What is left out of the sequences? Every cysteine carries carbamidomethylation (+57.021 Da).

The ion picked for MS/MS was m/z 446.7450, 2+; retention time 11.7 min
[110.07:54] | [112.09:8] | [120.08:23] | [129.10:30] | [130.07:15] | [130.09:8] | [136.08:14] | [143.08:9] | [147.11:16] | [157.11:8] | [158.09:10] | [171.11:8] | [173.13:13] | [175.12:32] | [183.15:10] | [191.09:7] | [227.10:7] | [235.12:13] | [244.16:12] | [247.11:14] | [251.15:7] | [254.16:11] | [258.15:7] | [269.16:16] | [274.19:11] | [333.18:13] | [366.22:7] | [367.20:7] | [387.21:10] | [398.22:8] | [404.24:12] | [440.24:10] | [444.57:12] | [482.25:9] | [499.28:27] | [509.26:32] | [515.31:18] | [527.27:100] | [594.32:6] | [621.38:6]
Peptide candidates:
#1 RPWSPHL | 90%
Modified residues: none; Molecular formula: C42H61N13O9; Precursor mass error: +4.4 ppm; Matched intensity: 42%; Bonds covered: 4 of 6; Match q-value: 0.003; Source protein: Succinate dehydrogenase (Ubiquinone) cytochrome b subunit (CLF_105910, G7YEE0); Position in protein: 76-82; Taxon: Clonorchis sinensis; Observed mass: 891.475 Da; Order not fixed by the main ion series: R1-P2, H6-L7
Ion assignments:
269.16 y2
366.22 y3
254.16 b2
440.24 b3
527.27 b4
251.15 y2-H2O
509.26 b4-H2O
499.28 a4
110.07 H immonium
112.09 R-NH3 immonium

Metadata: Organisms in this study: Rattus norvegicus and Clonorchis sinensis. Sample details: time: adult stage. Proteolysis: trypsin. Acquired on LTQ Orbitrap Elite.